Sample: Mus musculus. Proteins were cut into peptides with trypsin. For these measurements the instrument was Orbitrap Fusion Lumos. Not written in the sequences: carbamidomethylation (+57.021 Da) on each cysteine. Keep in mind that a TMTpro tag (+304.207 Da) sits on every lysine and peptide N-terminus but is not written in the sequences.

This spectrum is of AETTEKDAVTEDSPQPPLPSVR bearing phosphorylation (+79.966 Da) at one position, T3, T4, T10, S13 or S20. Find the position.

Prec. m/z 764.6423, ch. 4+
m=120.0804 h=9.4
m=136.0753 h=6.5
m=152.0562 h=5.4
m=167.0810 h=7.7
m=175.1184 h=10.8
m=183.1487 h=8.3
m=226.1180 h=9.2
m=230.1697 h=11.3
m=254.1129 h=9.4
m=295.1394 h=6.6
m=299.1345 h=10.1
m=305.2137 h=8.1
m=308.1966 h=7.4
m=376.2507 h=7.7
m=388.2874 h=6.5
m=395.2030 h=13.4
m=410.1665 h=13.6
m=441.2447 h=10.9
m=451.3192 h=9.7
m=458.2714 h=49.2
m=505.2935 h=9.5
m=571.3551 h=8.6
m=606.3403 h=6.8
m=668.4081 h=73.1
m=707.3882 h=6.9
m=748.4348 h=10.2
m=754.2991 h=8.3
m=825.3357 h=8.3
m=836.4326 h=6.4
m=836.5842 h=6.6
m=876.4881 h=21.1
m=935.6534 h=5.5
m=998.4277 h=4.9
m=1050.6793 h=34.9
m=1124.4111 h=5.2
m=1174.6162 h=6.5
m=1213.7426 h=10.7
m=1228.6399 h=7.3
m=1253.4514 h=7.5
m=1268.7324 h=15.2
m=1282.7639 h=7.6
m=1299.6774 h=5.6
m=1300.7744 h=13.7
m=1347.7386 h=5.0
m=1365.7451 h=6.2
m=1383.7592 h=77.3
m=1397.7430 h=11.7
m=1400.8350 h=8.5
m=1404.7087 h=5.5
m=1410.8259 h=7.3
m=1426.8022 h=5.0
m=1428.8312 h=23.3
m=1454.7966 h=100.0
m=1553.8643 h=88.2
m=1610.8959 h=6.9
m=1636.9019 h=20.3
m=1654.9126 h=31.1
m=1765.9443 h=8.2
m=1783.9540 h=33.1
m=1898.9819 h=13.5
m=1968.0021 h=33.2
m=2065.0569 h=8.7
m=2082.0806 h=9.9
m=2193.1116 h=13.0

AETTEKDAVTEDS(ph)PQPPLPSVR, with S13 as the site. Take b10 at 1654.9126, b11 at 1783.9540 and b12 at 1898.9819: this evidence fits S13 and not T10. Checked against y4 at 458.2714, y5 at 571.3551 and y6 at 668.4081: S13 fits, no fit for S20. The observation of b7 at 1383.7592, b8 at 1454.7966 and b9 at 1553.8643 is consistent with S13 and inconsistent with T4.

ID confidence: very high, 99%
Ions assigned:
y1	175.1184
y4	458.2714
y5	571.3551
y6	668.4081
b1	376.2507
b2	505.2935
b3	606.3403
b4	707.3882
b5	836.4326
b6	1268.7324
b7	1383.7592
b8	1454.7966
b9	1553.8643
b10	1654.9126
b11	1783.9540
b12	1898.9819
y4-17	441.2447
y7-17	748.4348
y8-17	876.4881
y11-98	1174.6162
y13-98	1404.7087
b7-18	1365.7451
b10-18	1636.9019
b11-18	1765.9443
b13-98	1968.0021
b14-98	2065.0569
b15-98	2193.1116
a8	1426.8022
internal-PQ	226.1180
internal-PPL	308.1966
whole tag	305.2137